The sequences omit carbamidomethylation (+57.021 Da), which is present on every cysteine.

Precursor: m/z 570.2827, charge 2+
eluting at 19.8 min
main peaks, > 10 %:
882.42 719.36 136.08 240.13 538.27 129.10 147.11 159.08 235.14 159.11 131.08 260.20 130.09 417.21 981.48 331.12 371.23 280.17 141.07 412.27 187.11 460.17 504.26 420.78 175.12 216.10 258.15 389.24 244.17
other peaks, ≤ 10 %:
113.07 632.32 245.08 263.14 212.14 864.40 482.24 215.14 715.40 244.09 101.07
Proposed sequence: ASVYSQDELK
P(correct): 99%
Calculated monoisotopic mass: 1138.5506 Da | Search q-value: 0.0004 | Source protein: EGF-like domain-containing protein (LOC106606371, A0A1S3S0Q1) | Position in protein: 133-142 | Measured neutral mass: 1138.551 Da
Peak annotations: 101.07: Imm-Q; 129.10: y1-H2O; 130.09: y1-NH3; 131.08: a2; 136.08: Imm-Y; 141.07: b2-H2O; 147.11: y1; 159.08: b2; 159.11: SV-CO internal; 187.11: SV internal; 216.10: SQ internal; 235.14: VY-CO internal; 240.13: b3-H2O; 244.09: QD internal; 245.08: DE internal; 258.15: b3; 260.20: y2; 263.14: VY internal; 331.12: SQD internal; 371.23: y3-H2O; 389.24: y3; 460.17: SQDE internal; 482.24: y8-H2O 2+; 504.26: y4; 632.32: y5; 719.36: y6; 864.40: y7-H2O; 882.42: y7; 981.48: y8

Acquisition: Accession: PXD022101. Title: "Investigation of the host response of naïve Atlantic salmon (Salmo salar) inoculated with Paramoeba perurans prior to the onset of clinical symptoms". The origin of the sample is Salmo salar. The digesting enzyme was trypsin. MS/MS on Q Exactive, fragmentation by HCD.